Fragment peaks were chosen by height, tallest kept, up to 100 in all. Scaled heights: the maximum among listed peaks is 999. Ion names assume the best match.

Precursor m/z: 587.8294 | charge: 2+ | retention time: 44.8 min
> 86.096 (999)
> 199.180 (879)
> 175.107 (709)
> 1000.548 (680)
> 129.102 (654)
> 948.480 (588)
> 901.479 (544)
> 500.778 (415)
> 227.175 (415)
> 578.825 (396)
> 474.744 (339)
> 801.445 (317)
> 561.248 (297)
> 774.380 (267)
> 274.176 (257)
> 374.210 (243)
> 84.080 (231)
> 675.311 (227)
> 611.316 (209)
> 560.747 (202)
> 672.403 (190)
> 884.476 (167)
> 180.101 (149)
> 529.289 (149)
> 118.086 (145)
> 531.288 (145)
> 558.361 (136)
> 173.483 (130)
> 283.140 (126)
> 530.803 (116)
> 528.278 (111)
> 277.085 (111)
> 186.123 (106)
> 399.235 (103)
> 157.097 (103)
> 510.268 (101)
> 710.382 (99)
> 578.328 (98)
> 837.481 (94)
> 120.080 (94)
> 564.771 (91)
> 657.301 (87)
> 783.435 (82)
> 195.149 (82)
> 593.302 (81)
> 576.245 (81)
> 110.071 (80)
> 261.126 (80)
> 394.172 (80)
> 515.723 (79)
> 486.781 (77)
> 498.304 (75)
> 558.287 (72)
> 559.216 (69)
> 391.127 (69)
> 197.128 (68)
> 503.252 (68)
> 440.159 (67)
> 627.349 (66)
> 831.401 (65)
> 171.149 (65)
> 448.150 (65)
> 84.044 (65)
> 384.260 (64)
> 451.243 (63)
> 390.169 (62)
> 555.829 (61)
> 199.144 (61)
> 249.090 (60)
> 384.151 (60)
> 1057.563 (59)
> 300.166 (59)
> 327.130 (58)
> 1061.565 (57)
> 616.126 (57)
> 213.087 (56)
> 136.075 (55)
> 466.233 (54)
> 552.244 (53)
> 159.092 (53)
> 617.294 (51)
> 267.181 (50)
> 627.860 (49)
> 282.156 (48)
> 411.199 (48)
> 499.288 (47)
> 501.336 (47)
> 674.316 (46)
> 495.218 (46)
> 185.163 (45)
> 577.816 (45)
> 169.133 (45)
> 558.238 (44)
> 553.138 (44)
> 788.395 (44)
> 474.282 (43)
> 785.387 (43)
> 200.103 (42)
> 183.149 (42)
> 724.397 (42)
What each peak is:
118.086: y1
175.107: y2
274.176: y3
501.336: y5
558.361: y6
672.403: y7
801.445: y8
948.480: y9
474.744: y9^2
1061.565: y10
531.288: y10^2
227.175: b2
374.210: b3
503.252: b4
617.294: b5
674.316: b6
901.479: b8
451.243: b8^2
1000.548: b9
500.778: b9^2
1057.563: b10
529.289: b10^2
157.097: y2-18
783.435: y8-18
884.476: y9-64
466.233: y9-17^2
499.288: y10-64^2
785.387: b7-17
837.481: b8-64
199.180: a2
555.829: p-64^2
578.825: p-18^2
171.149: int VV-28
186.123: int GK
199.144: int VV
249.090: int M[+15.9949]E-28
261.126: int IM[+15.9949]
277.085: int M[+15.9949]E
300.166: int NGK
384.260: int GKVV
390.169: int IM[+15.9949]E
391.127: int M[+15.9949]EN
399.235: int NGKV
448.150: int M[+15.9949]ENG
84.044: imm(E-18)
84.080: imm(K-17)
86.096: imm(L/I)
Likeliest peptide: IIM[+15.9949]ENGKVVGV - 99%
PTMs: oxidation on M3; Calculated monoisotopic mass: 1173.6427 Da; Backbone bonds with an ion: 9 of 10; Protein match: Rab GDP dissociation inhibitor alpha (GDI1, P31150); Location: 258-268; Precursor neutral mass: 1173.644 Da; Residues the ladder does not order: K7-V8

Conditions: Taxon: Homo sapiens. Peptides analyzed as is, no protease digest. Acquisition details: instrument Orbitrap Fusion, fragmentation HCD.